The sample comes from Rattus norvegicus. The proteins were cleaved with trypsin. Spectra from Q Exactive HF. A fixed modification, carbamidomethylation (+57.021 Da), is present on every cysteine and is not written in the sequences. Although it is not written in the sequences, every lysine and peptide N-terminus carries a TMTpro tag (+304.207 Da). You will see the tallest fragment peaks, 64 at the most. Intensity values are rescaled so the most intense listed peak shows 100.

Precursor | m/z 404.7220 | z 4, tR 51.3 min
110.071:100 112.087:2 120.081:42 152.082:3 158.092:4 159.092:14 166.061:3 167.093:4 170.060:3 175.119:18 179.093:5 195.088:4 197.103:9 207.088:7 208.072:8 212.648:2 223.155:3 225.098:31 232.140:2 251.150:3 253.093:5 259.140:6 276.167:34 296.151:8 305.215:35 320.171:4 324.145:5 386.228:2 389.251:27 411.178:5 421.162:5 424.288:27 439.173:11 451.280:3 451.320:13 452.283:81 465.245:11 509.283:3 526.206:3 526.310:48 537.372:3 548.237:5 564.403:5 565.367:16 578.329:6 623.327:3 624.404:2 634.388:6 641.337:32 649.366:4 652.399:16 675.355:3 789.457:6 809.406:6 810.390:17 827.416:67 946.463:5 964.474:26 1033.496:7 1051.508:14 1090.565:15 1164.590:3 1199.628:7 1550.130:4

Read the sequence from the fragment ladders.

For the precursor at m/z 404.7220 in charge state 4+, the neutral mass is 1614.859 Da.

y-ion series, C-terminus onward, starting at 19.018 (water plus a proton):
y1 175.119: +156.101 = R
y2 276.167: +101.048 = T
y3 389.251: +113.084 = L/I
y4 526.310: +137.059 = H
y5 641.337: +115.027 = D
y6 827.416: +186.079 = W
y7 964.474: +137.058 = H
y8 1051.508: +87.034 = S
y9 1164.590: +113.082 = L/I
MH+ minus the last y ion: 451.28 = F with the terminal +304.21

The b ions, taken from the N-terminus, build up from a proton (1.007):
b1 452.283: +451.276 = F with the terminal +304.21
b2 565.367: +113.084 = L/I
b3 652.399: +87.032 = S
b4 789.457: +137.058 = H
b6 1090.565: +301.108 = a gap that could be D + W

The sequence assigned to this spectrum is FLSHWDHITR, and its computed mass is 1614.859 Da. The ladders do not distinguish L from I.

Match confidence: 0.99
Annotated peaks: imm(H) (110.071) | imm(R-NH3) (112.087) | imm(F) (120.081) | y1-NH3 (158.092) | imm(W) (159.092) | y1 (175.119) | SH-CO internal (197.103) | SH-H2O internal (207.088) | HI-CO internal (223.155) | SH internal (225.098) | HI internal (251.150) | DH internal (253.093) | y2-NH3 (259.140) | y2 (276.167) | HW-CO internal (296.151) | cleaved tag (305.215) | HW internal (324.145) | b4-H2O++ (386.228) | y3 (389.251) | SHW internal (411.178) | a1 (424.288) | HWD internal (439.173) | b1 (452.283) | y4-NH3 (509.283) | SHWD internal (526.206) | y4 (526.310) | a2 (537.372) | b2 (565.367) | y5-H2O (623.327) | a3 (624.404) | b3-H2O (634.388) | y5 (641.337) | b3 (652.399) | b4 (789.457) | y6-H2O (809.406) | y6-NH3 (810.390) | y6 (827.416) | y7-H2O (946.463) | y7 (964.474) | y8-H2O (1033.496) | y8 (1051.508) | b6 (1090.565) | y9 (1164.590)